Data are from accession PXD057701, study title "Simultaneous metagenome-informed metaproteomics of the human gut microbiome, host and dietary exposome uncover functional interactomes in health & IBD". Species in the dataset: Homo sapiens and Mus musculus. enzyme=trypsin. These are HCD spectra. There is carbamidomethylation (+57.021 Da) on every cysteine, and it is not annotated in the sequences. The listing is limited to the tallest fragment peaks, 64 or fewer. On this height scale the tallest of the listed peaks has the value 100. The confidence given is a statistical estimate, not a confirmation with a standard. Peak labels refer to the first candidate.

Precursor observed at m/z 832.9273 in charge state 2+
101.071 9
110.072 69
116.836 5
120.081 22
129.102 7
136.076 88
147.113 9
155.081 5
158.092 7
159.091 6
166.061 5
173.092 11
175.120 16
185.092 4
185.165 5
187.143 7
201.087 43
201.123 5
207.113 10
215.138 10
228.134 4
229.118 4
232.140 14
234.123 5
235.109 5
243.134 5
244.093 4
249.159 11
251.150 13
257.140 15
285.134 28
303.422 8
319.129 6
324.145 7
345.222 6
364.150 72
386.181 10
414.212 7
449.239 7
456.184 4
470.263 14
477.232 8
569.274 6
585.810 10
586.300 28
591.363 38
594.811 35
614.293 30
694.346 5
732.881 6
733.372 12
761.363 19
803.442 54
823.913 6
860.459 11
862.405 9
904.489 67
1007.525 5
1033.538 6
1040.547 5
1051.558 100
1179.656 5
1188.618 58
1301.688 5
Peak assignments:
- imm H, 110.07
- imm F, 120.08
- imm Y, 136.08
- y1-NH3, 158.09
- a2, 173.09
- y1, 175.12
- b2, 201.09
- y2, 232.14
- int(IH), 251.15
- int(HF-CO), 257.14
- int(HF), 285.13
- y3, 345.22
- b3, 364.15
- int(HFT), 386.18
- int(YIH), 414.21
- a4, 449.24
- b4, 477.23
- y10-H2O++, 585.81
- y10-NH3++, 586.30
- y5, 591.36
- y10++, 594.81
- b5, 614.29
- y12++, 732.88
- a6, 733.37
- b6, 761.36
- y7, 803.44
- precursor-H2O++, 823.91
- b7, 862.41
- y8, 904.49
- y9-H2O, 1033.54
- y9, 1051.56
- y10, 1188.62
- y11, 1301.69
Ranking:
1. AEYIHFTPDFVLGR: 99%
Modifications: none
Monoisotopic mass: 1663.8358 Da
Mass error: +2.5 ppm
Matched intensity: 82%
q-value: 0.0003